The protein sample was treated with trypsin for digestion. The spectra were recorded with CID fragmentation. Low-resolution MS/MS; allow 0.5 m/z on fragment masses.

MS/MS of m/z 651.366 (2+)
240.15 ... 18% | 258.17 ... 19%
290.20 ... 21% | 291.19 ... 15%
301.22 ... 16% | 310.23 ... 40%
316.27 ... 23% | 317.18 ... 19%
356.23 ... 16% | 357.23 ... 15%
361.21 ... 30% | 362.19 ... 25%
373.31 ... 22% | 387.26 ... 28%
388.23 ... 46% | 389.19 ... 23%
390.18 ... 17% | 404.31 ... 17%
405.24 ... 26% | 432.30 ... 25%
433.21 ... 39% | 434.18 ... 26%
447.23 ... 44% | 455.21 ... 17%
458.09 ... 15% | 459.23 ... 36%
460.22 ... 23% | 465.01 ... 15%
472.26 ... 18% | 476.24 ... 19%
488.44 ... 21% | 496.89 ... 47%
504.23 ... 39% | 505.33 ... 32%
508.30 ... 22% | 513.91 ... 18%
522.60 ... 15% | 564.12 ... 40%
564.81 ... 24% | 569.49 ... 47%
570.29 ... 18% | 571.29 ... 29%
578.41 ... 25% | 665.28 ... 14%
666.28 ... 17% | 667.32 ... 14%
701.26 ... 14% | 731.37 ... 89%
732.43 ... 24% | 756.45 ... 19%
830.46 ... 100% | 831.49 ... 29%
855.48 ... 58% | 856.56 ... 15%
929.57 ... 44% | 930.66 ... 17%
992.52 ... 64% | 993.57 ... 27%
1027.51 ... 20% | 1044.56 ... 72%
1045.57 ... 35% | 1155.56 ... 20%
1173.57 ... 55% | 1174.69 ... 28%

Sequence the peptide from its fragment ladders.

Neutral precursor mass: 1300.717 Da, from m/z 651.366 at charge 2+.

Beginning at water plus a proton (19.018), read the y ions from the C-terminus:
y2 310.23: +291.21 = possibly C(+57.02) + M, or K/Q + Y
y3 447.23: +137.00 = H
y5 731.37: +284.14 = possibly F + H, or H + M(+15.99), or K/Q + R
y6 830.46: +99.09 = V
y7 929.57: +99.11 = V
y8 1044.56: +114.99 = D
y9 1173.57: +129.01 = E
What remains between the final y ion and the whole peptide (MH+)? 128.15 = K/Q

Series: b; read from: N-terminus; start: a proton (1.007):
b2 258.17: +257.16 = possibly A + W, or C(+57.02) + P, or E + K/Q, or R + T
b4 472.26: +214.09 = possibly D + V, or L/I + T
b5 571.29: +99.03 = V
b6 756.45: +185.16 = K(+57.02)
b7 855.48: +99.03 = V
b8 992.52: +137.04 = H
b9 1155.56: +163.04 = Y
Taking water and the last b ion from MH+ leaves 128.15 = K/Q

KEDVVK[Carbamidomethyl]VHYK matches; calculated mass 1300.714 Da. Telling K from Q takes more than these masses.

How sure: 90%
Fragment matches: y2 310.23, y3 447.23, y5 731.37, y6 830.46, y7 929.57, y8 1044.56, y9 1173.57, b2 258.17, b4 472.26, b5 571.29, b6 756.45, b7 855.48, b8 992.52, b8^2 496.89, b9 1155.56, y8-NH3 1027.51, b2-H2O 240.15, b4-NH3 455.21, b9^2 or y9-H2O^2 578.41, y5 isotope 732.43, y6 isotope 831.49, b7 isotope 856.56, y7 isotope 930.66, b8 isotope 993.57, y8 isotope 1045.57, y9 isotope 1174.69